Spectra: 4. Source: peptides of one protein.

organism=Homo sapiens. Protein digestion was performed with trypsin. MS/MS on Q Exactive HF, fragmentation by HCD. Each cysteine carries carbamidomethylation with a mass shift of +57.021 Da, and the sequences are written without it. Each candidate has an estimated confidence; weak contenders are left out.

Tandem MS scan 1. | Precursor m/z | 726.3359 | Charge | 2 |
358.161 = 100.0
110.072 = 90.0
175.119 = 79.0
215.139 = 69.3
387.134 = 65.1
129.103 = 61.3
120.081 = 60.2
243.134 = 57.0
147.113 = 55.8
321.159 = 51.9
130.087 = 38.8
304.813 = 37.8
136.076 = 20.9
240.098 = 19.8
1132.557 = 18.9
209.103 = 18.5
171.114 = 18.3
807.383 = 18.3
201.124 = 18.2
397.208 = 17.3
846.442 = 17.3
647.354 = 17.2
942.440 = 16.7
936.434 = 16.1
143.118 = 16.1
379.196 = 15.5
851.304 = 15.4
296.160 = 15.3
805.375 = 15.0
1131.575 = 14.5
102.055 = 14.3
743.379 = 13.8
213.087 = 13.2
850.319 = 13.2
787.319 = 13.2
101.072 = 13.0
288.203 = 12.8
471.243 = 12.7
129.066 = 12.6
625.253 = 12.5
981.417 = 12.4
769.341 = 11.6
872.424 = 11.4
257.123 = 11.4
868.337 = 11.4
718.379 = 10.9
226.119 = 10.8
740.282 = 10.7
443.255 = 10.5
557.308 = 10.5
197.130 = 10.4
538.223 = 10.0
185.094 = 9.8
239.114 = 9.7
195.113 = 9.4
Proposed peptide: LEDLLQDSM[Oxidation]DEK (almost certain, 99%)
Ion assignments:
358.161 = 100.0 b3+
110.072 = 90.0 n/a
175.119 = 79.0 n/a
215.139 = 69.3 a2+
387.134 = 65.1 n/a
129.103 = 61.3 y1-H2O+
120.081 = 60.2 n/a
243.134 = 57.0 b2+
147.113 = 55.8 y1+
321.159 = 51.9 n/a
130.087 = 38.8 y1-NH3+
304.813 = 37.8 n/a
136.076 = 20.9 n/a
240.098 = 19.8 n/a
1132.557 = 18.9 n/a
209.103 = 18.5 n/a
171.114 = 18.3 n/a
807.383 = 18.3 n/a
201.124 = 18.2 n/a
397.208 = 17.3 n/a
846.442 = 17.3 n/a
647.354 = 17.2 n/a
942.440 = 16.7 n/a
936.434 = 16.1 n/a
143.118 = 16.1 n/a
379.196 = 15.5 n/a
851.304 = 15.4 y7-NH3+
296.160 = 15.3 n/a
805.375 = 15.0 n/a
1131.575 = 14.5 n/a
102.055 = 14.3 imm E
743.379 = 13.8 n/a
213.087 = 13.2 n/a
850.319 = 13.2 y7-H2O+
787.319 = 13.2 n/a
101.072 = 13.0 imm Q
288.203 = 12.8 n/a
471.243 = 12.7 b4+
129.066 = 12.6 n/a
625.253 = 12.5 y5+
981.417 = 12.4 y8+
769.341 = 11.6 n/a
872.424 = 11.4 n/a
257.123 = 11.4 n/a
868.337 = 11.4 y7+
718.379 = 10.9 n/a
226.119 = 10.8 n/a
740.282 = 10.7 y6+
443.255 = 10.5 n/a
557.308 = 10.5 n/a
197.130 = 10.4 n/a
538.223 = 10.0 y4+
185.094 = 9.8 n/a
239.114 = 9.7 n/a
195.113 = 9.4 n/a

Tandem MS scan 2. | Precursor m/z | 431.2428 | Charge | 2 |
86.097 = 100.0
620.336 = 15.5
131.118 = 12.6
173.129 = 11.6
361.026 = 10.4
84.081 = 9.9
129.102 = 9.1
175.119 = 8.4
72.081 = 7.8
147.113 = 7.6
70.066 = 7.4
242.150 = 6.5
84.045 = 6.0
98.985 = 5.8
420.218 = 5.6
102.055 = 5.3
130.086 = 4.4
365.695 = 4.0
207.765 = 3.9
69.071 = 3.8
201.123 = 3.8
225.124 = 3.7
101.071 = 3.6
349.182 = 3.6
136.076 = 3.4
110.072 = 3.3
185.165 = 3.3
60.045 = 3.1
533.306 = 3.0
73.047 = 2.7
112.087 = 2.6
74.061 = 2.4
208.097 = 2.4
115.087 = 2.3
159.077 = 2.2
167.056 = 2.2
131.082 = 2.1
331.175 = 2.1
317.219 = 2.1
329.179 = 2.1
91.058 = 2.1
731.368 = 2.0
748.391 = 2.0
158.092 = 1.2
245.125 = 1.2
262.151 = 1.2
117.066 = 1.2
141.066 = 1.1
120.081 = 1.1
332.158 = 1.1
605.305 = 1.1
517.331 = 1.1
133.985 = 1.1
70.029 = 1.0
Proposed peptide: IQSLASSR (almost certain, 99%)
Ion assignments:
86.097 = 100.0 imm L/I
620.336 = 15.5 y6+
131.118 = 12.6 n/a
173.129 = 11.6 int. SL-CO
361.026 = 10.4 n/a
84.081 = 9.9 n/a
129.102 = 9.1 n/a
175.119 = 8.4 y1+
72.081 = 7.8 n/a
147.113 = 7.6 n/a
70.066 = 7.4 n/a
242.150 = 6.5 b2+
84.045 = 6.0 imm Q-NH3
98.985 = 5.8 n/a
420.218 = 5.6 y4+
102.055 = 5.3 n/a
130.086 = 4.4 n/a
365.695 = 4.0 y7-H2O++
207.765 = 3.9 n/a
69.071 = 3.8 n/a
201.123 = 3.8 int. SL
225.124 = 3.7 b2-NH3+
101.071 = 3.6 imm Q
349.182 = 3.6 y3+
136.076 = 3.4 n/a
110.072 = 3.3 n/a
185.165 = 3.3 n/a
60.045 = 3.1 imm S
533.306 = 3.0 y5+
73.047 = 2.7 n/a
112.087 = 2.6 imm R-NH3
74.061 = 2.4 n/a
208.097 = 2.4 n/a
115.087 = 2.3 n/a
159.077 = 2.2 int. AS
167.056 = 2.2 n/a
131.082 = 2.1 int. AS-CO
331.175 = 2.1 y3-H2O+
317.219 = 2.1 n/a
329.179 = 2.1 b3+
91.058 = 2.1 n/a
731.368 = 2.0 y7-NH3+
748.391 = 2.0 y7+
158.092 = 1.2 y1-NH3+
245.125 = 1.2 y2-NH3+
262.151 = 1.2 y2+
117.066 = 1.2 n/a
141.066 = 1.1 int. AS-H2O
120.081 = 1.1 n/a
332.158 = 1.1 y3-NH3+
605.305 = 1.1 n/a
517.331 = 1.1 n/a
133.985 = 1.1 n/a
70.029 = 1.0 n/a

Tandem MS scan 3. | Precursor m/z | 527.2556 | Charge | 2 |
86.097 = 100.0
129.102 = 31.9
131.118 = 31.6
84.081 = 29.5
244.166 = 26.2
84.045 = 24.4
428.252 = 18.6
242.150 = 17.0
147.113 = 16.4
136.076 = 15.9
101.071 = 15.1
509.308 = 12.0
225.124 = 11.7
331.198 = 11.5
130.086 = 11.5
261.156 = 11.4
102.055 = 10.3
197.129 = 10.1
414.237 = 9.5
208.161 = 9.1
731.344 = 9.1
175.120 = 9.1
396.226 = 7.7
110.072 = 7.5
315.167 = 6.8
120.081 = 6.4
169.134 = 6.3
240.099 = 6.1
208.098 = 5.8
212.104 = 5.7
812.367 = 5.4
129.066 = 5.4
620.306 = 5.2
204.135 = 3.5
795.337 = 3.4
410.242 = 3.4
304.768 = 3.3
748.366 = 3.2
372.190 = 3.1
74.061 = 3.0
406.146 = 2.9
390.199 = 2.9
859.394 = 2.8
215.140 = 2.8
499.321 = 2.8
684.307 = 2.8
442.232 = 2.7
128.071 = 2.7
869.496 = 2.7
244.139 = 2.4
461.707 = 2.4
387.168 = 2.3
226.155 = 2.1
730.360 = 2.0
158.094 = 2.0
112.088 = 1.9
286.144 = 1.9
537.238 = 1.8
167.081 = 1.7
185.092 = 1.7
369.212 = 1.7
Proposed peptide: LQQFM[Oxidation]ENK (almost certain, 99%)
Ion assignments:
86.097 = 100.0 imm L/I
129.102 = 31.9 y1-H2O+
131.118 = 31.6 n/a
84.081 = 29.5 imm K-NH3
244.166 = 26.2 n/a
84.045 = 24.4 imm E-H2O
428.252 = 18.6 n/a
242.150 = 17.0 b2+
147.113 = 16.4 y1+
136.076 = 15.9 n/a
101.071 = 15.1 imm Q
509.308 = 12.0 n/a
225.124 = 11.7 b2-NH3+
331.198 = 11.5 n/a
130.086 = 11.5 y1-NH3+
261.156 = 11.4 y2+
102.055 = 10.3 imm E
197.129 = 10.1 n/a
414.237 = 9.5 n/a
208.161 = 9.1 n/a
731.344 = 9.1 n/a
175.120 = 9.1 n/a
396.226 = 7.7 n/a
110.072 = 7.5 n/a
315.167 = 6.8 n/a
120.081 = 6.4 imm F
169.134 = 6.3 n/a
240.099 = 6.1 n/a
208.098 = 5.8 n/a
212.104 = 5.7 n/a
812.367 = 5.4 y6+
129.066 = 5.4 n/a
620.306 = 5.2 y5-CH4SO+
204.135 = 3.5 n/a
795.337 = 3.4 y6-NH3+
410.242 = 3.4 n/a
304.768 = 3.3 n/a
748.366 = 3.2 y6-CH4SO+
372.190 = 3.1 y3-H2O+
74.061 = 3.0 n/a
406.146 = 2.9 n/a
390.199 = 2.9 y3+
859.394 = 2.8 n/a
215.140 = 2.8 n/a
499.321 = 2.8 n/a
684.307 = 2.8 y5+
442.232 = 2.7 n/a
128.071 = 2.7 n/a
869.496 = 2.7 n/a
244.139 = 2.4 n/a
461.707 = 2.4 y7-H2O++
387.168 = 2.3 n/a
226.155 = 2.1 n/a
730.360 = 2.0 n/a
158.094 = 2.0 n/a
112.088 = 1.9 n/a
286.144 = 1.9 n/a
537.238 = 1.8 y4+
167.081 = 1.7 n/a
185.092 = 1.7 n/a
369.212 = 1.7 n/a

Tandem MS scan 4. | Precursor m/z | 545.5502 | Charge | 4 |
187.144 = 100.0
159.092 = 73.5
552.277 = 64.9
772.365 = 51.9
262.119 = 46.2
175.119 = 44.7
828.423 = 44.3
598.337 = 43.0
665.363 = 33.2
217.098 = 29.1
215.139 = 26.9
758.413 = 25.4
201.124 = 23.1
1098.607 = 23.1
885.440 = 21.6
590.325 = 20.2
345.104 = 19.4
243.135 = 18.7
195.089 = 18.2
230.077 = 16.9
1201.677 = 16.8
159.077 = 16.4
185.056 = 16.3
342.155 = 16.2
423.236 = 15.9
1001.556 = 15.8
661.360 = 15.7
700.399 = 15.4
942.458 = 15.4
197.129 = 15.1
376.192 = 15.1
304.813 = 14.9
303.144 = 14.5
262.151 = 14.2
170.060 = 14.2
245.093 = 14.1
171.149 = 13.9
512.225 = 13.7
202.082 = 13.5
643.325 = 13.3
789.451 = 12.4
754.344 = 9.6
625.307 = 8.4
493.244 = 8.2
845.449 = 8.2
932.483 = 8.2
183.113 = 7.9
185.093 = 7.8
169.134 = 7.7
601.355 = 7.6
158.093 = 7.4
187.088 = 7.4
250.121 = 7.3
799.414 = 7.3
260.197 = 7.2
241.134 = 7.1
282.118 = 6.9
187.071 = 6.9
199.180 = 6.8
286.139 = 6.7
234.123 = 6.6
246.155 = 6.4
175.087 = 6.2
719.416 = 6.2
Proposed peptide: GHFTSLELVPPSTLTTTHLK (almost certain, 99%)
Ion assignments:
187.144 = 100.0 n/a
159.092 = 73.5 n/a
552.277 = 64.9 n/a
772.365 = 51.9 b7+
262.119 = 46.2 n/a
175.119 = 44.7 n/a
828.423 = 44.3 n/a
598.337 = 43.0 y11++
665.363 = 33.2 n/a
217.098 = 29.1 n/a
215.139 = 26.9 n/a
758.413 = 25.4 n/a
201.124 = 23.1 n/a
1098.607 = 23.1 y10+
885.440 = 21.6 b8+
590.325 = 20.2 n/a
345.104 = 19.4 n/a
243.135 = 18.7 n/a
195.089 = 18.2 b2+
230.077 = 16.9 n/a
1201.677 = 16.8 n/a
159.077 = 16.4 n/a
185.056 = 16.3 n/a
342.155 = 16.2 b3+
423.236 = 15.9 n/a
1001.556 = 15.8 y9+
661.360 = 15.7 n/a
700.399 = 15.4 y6+
942.458 = 15.4 n/a
197.129 = 15.1 n/a
376.192 = 15.1 n/a
304.813 = 14.9 n/a
303.144 = 14.5 n/a
262.151 = 14.2 n/a
170.060 = 14.2 n/a
245.093 = 14.1 n/a
171.149 = 13.9 n/a
512.225 = 13.7 b5-H2O+
202.082 = 13.5 n/a
643.325 = 13.3 b6+
789.451 = 12.4 n/a
754.344 = 9.6 b7-H2O+
625.307 = 8.4 b6-H2O+
493.244 = 8.2 n/a
845.449 = 8.2 n/a
932.483 = 8.2 n/a
183.113 = 7.9 n/a
185.093 = 7.8 n/a
169.134 = 7.7 n/a
601.355 = 7.6 n/a
158.093 = 7.4 n/a
187.088 = 7.4 n/a
250.121 = 7.3 n/a
799.414 = 7.3 n/a
260.197 = 7.2 y2+
241.134 = 7.1 n/a
282.118 = 6.9 n/a
187.071 = 6.9 n/a
199.180 = 6.8 n/a
286.139 = 6.7 int. PST
234.123 = 6.6 n/a
246.155 = 6.4 n/a
175.087 = 6.2 n/a
719.416 = 6.2 n/a

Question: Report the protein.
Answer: Microtubule-actin cross-linking factor 1, isoforms 1/2/3/4/5 (MACF1, Q9UPN3).